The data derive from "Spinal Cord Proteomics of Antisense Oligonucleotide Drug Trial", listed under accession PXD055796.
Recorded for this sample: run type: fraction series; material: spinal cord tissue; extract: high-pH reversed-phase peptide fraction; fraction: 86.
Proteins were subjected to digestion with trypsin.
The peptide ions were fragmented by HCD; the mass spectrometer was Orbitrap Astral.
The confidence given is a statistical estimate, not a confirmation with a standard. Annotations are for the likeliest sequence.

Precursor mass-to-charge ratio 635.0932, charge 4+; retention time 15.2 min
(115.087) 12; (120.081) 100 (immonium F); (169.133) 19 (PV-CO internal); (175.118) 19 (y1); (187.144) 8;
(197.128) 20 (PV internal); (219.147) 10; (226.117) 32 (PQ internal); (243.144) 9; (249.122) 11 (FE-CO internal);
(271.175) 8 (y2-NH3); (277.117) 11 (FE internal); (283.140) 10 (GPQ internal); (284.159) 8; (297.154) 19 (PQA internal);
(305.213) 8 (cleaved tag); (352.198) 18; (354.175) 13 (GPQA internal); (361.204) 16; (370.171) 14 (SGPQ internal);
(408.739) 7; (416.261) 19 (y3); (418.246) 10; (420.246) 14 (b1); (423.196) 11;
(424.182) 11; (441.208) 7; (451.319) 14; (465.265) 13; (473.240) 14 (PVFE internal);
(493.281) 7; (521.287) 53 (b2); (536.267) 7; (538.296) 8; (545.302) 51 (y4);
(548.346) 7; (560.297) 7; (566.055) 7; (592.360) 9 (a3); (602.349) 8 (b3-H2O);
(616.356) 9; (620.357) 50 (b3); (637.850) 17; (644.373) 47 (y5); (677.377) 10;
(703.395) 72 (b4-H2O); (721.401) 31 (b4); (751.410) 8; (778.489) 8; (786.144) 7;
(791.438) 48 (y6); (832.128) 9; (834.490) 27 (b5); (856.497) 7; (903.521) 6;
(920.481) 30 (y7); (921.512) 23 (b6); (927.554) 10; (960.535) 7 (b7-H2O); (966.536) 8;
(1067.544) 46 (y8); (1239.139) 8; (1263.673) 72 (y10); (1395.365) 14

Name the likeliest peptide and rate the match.
(+304.21)-DTVTISGPQAPVFEFVEQLR
Probability correct: 99%

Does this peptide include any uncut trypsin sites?
Missed sites: 0.

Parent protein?
Fatty acid synthase (FASN, P49327), residues 647 to 666.

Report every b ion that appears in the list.
b1, b2, b3, b4, b5 and b6.